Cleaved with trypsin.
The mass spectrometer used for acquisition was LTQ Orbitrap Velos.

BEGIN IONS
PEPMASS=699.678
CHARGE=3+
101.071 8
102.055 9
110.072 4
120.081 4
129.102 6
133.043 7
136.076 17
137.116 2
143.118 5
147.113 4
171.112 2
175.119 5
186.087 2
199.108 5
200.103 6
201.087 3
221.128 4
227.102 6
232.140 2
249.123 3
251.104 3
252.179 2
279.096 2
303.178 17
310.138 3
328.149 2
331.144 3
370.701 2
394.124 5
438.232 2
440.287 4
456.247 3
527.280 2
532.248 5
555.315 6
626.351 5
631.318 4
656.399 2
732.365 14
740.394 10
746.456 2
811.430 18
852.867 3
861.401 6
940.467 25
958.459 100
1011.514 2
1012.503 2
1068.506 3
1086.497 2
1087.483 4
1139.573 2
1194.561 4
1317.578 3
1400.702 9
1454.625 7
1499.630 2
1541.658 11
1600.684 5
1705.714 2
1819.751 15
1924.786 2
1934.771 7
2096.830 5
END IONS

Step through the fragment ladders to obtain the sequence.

With a charge of 3+, the precursor at m/z 699.678 amounts to 2096.012 Da as a neutral molecule.

y ions read from the C-terminal end; the starting point is water plus a proton (19.018):
y1 175.119: +156.101 = R
y2 303.178: +128.059 = Q
y4 532.248: +229.070 = a gap consistent with D + N
y5 631.318: +99.070 = V
y6 732.365: +101.047 = T
y7 861.401: +129.036 = E
y8 958.459: +97.058 = P
The gap from the last y ion to the whole peptide (MH+) is 1138.56, which corresponds to a stretch of undetermined residues

Stepping through the b ions from the N-terminus, beginning from a proton (1.007):
b 456.247: +455.240 = a stretch of undetermined residues
b 555.315: +99.068 = V
b 626.351: +71.036 = A
b 740.394: +114.043 = N
b 811.430: +71.036 = A
b 940.467: +129.037 = E
b 1011.514: +71.047 = A
b 1139.573: +128.059 = Q

Partial sequence: <gap 455.240>VANAEAQPETV<gap 229.070>QR.

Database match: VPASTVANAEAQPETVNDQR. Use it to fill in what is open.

455.240 = VPAST (calculated 455.238)
229.070 = ND (calculated 229.070)
Total: 2096.013 Da calculated, 2096.012 Da from the precursor.

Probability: 98%
Matched peaks: 175.119 -> y1 +R; 303.178 -> y2 +Q; 532.248 -> y4 +ND; 631.318 -> y5 +V; 732.365 -> y6 +T; 861.401 -> y7 +E; 958.459 -> y8 +P; 456.247 -> b5; 555.315 -> b6 +V; 626.351 -> b7 +A; 740.394 -> b8 +N; 811.430 -> b9 +A; 940.467 -> b10 +E; 1011.514 -> b11 +A; 1139.573 -> b12 +Q; 1068.506 -> y9-H2O; 438.232 -> b5-H2O; 143.118 -> internal VA-CO; 171.112 -> internal VA; 186.087 -> internal AN; 199.108 -> internal PE-CO; 200.103 -> internal AQ; 201.087 -> internal AE; 227.102 -> internal PE; 310.138 -> internal PET-H2O; 328.149 -> internal PET; 527.280 -> internal PASTVA; 101.071 -> imm Q; 102.055 -> imm E